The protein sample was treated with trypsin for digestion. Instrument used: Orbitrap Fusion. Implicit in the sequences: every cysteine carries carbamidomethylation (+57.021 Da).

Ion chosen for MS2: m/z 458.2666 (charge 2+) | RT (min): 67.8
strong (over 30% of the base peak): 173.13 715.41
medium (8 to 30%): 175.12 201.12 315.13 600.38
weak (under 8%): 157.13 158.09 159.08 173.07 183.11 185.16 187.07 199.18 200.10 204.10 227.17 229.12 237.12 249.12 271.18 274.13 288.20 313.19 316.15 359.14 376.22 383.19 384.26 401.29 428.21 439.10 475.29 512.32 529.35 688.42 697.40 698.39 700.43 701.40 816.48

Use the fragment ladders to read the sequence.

The neutral mass calculated from the precursor m/z 458.2666 and charge 2+ is 914.519 Da.

Here is the y series, read from the C-terminus and starting from water plus a proton (19.018):
y1 175.12: +156.10 = R
y2 288.20: +113.08 = L/I
y3 401.29: +113.09 = L/I
y4 529.35: +128.06 = Q
y5 600.38: +71.03 = A
y6 715.41: +115.03 = D
Remainder from the last y ion to MH+: 200.12 = a gap that fits L/I + S, or T + V (order open)

b series, read from the N-terminus, starting from a proton (1.007):
b2 201.12: +200.11 = a gap that fits L/I + S, or T + V (order open)
b3 316.15: +115.03 = D

Putting the steps together: <200.11>DAQLLR. This is not a full sequence. Leu and Ile weigh the same, so both are written L.

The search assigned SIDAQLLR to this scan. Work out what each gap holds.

SI weighs 200.116, for the gap of 200.11.
Whole peptide: calculated 914.519 Da, measured 914.519.

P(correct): 99%
Ions assigned:
- y1-NH3, 158.09
- internal DA-CO, 159.08
- a2, 173.13
- y1, 175.12
- b2-H2O, 183.11
- internal DA, 187.07
- internal LL-CO, 199.18
- internal AQ, 200.10
- b2, 201.12
- internal LL, 227.17
- internal ID, 229.12
- y2-NH3, 271.18
- y2, 288.20
- internal AQL, 313.19
- internal DAQ, 315.13
- b3, 316.15
- y3-NH3, 384.26
- y3, 401.29
- internal IDAQ, 428.21
- y4-NH3, 512.32
- y4, 529.35
- y5, 600.38
- y6-H2O, 697.40
- y6-NH3, 698.39
- y6, 715.41